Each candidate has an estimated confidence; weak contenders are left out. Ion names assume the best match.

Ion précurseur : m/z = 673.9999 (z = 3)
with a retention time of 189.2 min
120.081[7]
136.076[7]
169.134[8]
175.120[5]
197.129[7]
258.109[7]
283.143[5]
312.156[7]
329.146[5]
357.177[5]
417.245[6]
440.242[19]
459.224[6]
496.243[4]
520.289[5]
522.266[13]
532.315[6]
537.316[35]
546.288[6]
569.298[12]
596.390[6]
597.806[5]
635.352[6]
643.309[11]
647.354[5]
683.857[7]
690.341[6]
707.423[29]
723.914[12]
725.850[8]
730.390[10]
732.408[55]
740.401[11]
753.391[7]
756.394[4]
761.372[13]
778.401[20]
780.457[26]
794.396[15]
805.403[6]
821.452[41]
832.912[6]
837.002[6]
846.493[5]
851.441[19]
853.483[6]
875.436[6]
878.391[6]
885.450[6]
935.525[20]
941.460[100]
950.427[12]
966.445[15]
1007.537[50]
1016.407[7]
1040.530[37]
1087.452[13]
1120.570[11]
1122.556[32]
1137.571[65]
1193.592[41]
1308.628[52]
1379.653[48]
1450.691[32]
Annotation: 175.120 (y1), 417.245 (y3), 546.288 (y4), 821.452 (y6), 1007.537 (y7), 1122.556 (y8), 1193.592 (y9), 1308.628 (y10), 1379.653 (y11), 690.341 (y11^2), 1450.691 (y12), 725.850 (y12^2), 761.372 (y13^2), 357.177 (b3), 258.109 (int DAA), 329.146 (int DAAA), 120.081 (Imm-F)
Sequence: LQDAAAAADADWFKELER
Assignment confidence: near certain, 99%
PTMs: none; Calculated mass: 2018.9698 Da; Intensity explained: 34%; Bonds covered: 12 of 17; Protein match: Abhydrolase domain-containing protein FAM108A (BN1205_063970, B9PLW3); Location: 357-374; Taxon: Toxoplasma gondii; Order not fixed by the main ion series: L1-D3, F13-K14, L16-E17

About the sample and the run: Organisms in this study: Homo sapiens and Toxoplasma gondii RH. Sample details: strain: RH AP2XII-1 mAID / AP2XI-2 mAID; material: infected human foreskin fibroblast cells; genotype: AP2XII-1 and AP2XI-2 conditional double knockdown (auxin-inducible degron); treatment: indole-3-acetic acid (AP2 depletion); time: 48 h; medium: DMEM with 10% fetal bovine serum. Digestion enzyme: trypsin. Acquisition was done on Q Exactive HF.